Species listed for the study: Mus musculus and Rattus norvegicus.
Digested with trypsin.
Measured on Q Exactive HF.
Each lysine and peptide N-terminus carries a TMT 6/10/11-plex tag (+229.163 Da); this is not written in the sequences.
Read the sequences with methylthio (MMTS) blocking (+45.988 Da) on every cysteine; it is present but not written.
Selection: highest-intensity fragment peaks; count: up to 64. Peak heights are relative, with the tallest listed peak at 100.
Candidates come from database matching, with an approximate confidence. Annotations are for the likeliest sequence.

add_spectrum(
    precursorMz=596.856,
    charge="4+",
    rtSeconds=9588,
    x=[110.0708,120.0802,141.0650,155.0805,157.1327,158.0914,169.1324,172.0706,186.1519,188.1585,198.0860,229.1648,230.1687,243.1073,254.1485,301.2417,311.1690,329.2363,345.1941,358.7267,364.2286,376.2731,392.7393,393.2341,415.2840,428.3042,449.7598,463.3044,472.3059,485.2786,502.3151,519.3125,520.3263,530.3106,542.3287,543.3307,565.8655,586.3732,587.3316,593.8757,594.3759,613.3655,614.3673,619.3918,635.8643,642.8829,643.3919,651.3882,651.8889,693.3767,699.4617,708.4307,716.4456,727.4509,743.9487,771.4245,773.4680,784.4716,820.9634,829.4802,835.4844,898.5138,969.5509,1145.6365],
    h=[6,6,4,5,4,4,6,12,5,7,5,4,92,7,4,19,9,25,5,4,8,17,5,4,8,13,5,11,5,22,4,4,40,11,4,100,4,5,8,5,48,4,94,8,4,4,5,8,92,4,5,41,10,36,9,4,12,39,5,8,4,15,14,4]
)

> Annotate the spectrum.
y1 at 376.2731, y2 at 463.3044, y3 at 520.3263, y4 at 619.3918, y5 at 716.4456, y5++ at 358.7267, y6 at 773.4680, y7++ at 565.8655, y8++ at 594.3759, y9++ at 651.8889, y10++ at 708.4307, y11++ at 743.9487, y13++ at 829.4802, b1 at 329.2363, b2 at 428.3042, b3 at 543.3307, b4 at 614.3673, b5 at 727.4509, b6 at 784.4716, b7 at 898.5138, b8 at 969.5509, y3-H2O at 502.3151, y9-H2O++ at 642.8829, y13-NH3++ at 820.9634, a1 at 301.2417, a4 at 586.3732, internal GP at 155.0805, internal GN at 172.0706, internal GNA at 243.1073, internal GPV at 254.1485, internal GPVG at 311.1690, internal GK at 415.2840, internal GKG at 472.3059, internal DGK at 530.3106, internal DGKG at 587.3316, internal IDGK at 643.3919, intact tag at 230.1687

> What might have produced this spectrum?
VVDALGNAIDGKGPVGSK 0.99

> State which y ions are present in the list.
y1, y2, y3, y4, y5, y6, y7, y8, y9, y10, y11 and y13.

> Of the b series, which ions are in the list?
b1, b2, b3, b4, b5, b6, b7 and b8.

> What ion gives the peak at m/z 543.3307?
m/z: 543.3307 | Ion: b3 | Description: the first 3 residues (VVD), charge 1+